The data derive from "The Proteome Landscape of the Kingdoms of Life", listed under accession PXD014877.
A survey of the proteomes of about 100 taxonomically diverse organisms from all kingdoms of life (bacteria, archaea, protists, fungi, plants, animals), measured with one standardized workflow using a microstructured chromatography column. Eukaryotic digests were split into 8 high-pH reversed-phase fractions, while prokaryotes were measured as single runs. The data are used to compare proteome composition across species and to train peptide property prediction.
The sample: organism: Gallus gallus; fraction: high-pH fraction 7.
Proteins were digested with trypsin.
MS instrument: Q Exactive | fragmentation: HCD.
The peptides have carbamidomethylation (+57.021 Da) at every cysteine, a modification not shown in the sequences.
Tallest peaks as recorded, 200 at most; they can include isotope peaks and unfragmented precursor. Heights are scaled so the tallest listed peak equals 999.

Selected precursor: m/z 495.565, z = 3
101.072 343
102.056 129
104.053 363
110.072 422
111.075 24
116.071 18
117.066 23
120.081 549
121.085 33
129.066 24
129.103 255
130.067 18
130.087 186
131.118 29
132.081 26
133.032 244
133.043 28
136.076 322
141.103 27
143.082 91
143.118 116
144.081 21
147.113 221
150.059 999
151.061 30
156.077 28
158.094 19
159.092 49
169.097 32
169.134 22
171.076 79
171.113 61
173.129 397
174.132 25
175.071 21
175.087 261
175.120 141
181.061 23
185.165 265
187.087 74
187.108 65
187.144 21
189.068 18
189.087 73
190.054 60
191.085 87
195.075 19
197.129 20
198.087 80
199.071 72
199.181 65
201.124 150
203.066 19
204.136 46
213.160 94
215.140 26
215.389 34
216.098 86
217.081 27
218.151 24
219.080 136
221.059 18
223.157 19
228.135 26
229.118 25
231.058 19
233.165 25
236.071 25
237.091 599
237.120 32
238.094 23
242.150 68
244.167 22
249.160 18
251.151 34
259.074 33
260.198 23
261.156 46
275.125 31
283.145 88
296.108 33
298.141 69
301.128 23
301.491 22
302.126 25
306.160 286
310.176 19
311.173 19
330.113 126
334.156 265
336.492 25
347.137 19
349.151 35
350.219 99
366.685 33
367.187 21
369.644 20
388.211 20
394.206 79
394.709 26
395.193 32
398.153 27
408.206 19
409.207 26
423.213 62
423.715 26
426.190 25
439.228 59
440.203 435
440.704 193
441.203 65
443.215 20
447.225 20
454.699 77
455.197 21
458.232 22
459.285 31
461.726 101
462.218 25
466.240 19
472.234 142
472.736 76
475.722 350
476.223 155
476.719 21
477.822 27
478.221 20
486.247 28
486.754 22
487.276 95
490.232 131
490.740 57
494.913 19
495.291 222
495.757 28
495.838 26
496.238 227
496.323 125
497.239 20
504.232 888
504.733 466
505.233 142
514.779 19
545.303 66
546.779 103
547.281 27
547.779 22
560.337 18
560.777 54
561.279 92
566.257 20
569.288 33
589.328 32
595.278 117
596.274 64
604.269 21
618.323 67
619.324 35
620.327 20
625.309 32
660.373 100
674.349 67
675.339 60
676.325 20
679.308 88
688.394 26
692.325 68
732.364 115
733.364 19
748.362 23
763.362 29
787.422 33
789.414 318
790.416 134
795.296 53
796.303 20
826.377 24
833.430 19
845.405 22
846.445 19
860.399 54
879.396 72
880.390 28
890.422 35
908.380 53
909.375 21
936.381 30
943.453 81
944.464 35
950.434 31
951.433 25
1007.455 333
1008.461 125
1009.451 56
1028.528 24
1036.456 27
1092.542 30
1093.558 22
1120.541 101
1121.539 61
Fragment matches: 150.06 y1; 237.09 y2; 213.16 b2; 350.22 b3; 487.28 b4; 618.32 b5; 675.34 b6; 732.36 b7; 366.69 b7++; 879.40 b8; 440.20 b8++; 950.43 b9; 475.72 b9++; 1007.46 b10; 504.23 b10++; 1120.54 b11; 560.78 b11++; 219.08 y2-H2O; 347.14 y3-H2O; 943.45 b10-CH4SO; 185.17 a2; 459.29 a4; 1092.54 a11; 129.07 int AG; 143.12 int GL-CO; 171.11 int GL; 189.07 int MG; 198.09 int QS-H2O; 216.10 int QS; 223.16 int LH-CO; 242.15 int LQ; 251.15 int LH; 275.13 int HH; 388.21 int LHH; 101.07 imm(Q); 104.05 imm(M); 110.07 imm(H); 111.08 imm(H) M+1; 151.06 y1 M+1; 238.09 y2 M+1; 367.19 b7++ M+1; 440.70 b8++ M+1; 441.20 b8++ M+2; 476.22 b9++ M+1; 504.73 b10++ M+1; 505.23 b10++ M+2; 619.32 b5 M+1; 620.33 b5 M+2; 733.36 b7 M+1; 944.46 b10-CH4SO M+1; 951.43 b9 M+1; 1008.46 b10 M+1; 1121.54 b11 M+1
Rank 1: VLHHMGGM(ox)AGLQSM (prob. 0.99)
Chemical formula: C61H101N19O18S3
Calculated monoisotopic mass: 1483.6734 Da
Precursor neutral mass: 1483.673 Da
Stretches of unproven order: V1-L2